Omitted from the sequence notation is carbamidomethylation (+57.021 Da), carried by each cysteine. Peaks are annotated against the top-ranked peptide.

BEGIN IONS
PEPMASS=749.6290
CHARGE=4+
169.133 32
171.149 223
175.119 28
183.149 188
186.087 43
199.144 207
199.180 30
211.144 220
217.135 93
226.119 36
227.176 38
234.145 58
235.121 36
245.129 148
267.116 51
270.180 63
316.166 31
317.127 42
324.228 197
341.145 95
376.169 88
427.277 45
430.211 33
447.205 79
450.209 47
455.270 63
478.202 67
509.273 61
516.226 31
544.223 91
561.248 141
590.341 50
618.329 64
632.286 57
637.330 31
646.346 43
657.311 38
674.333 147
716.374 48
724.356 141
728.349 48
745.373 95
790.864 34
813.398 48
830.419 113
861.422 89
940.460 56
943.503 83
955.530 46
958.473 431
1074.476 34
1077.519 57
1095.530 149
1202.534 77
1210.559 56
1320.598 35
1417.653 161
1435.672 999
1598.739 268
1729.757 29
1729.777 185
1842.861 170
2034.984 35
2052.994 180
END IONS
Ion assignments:
ion	m/z
y2	234.145
y4	509.273
y5	637.330
y6	724.356
y7	861.422
y8	958.473
y9	1095.530
y10	1210.559
y12	1435.672
y13	1598.739
y14	1729.777
y15	1842.861
y17	2052.994
b2	199.144
b3	270.180
b7	716.374
b8	830.419
b9	943.503
y8-H2O	940.460
y9-H2O	1077.519
y11-H2O	1320.598
y12-H2O	1417.653
y13-H2O²⁺	790.864
y17-H2O	2034.984
b8-NH3	813.398
a2	171.149
prec-NH3⁴⁺	745.373
int. IP-CO	183.149
int. AN	186.087
int. LL-CO	199.180
int. IP	211.144
int. PF-CO	217.135
int. PQ	226.119
int. LL	227.176
int. HP	235.121
int. PF	245.129
int. APF	316.166
int. MAN	317.127
int. IPL	324.228
int. PQD	341.145
int. PFM	376.169
int. MANI	430.211
int. APFM	447.205
int. PHSQ	450.209
int. PLLM	455.270
int. PQDH	478.202
int. PFMAN	561.248
int. PLLMY	618.329
int. PFMANI	674.333
Top candidate: VVAPFMANIPLLMYPQDHPHSQFQSK
Reliability: 99%
Modified residues: none | Error: -0.5 ppm | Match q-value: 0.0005

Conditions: The sample is from Cricetulus griseus. Sample conditions: strain: CHO cells; material: cells; extract: membrane fraction. The sample was digested using trypsin. Which instrument? Q Exactive HF. Multiply charged fragments may be listed at their singly charged m/z, since the data were charge-deconvoluted.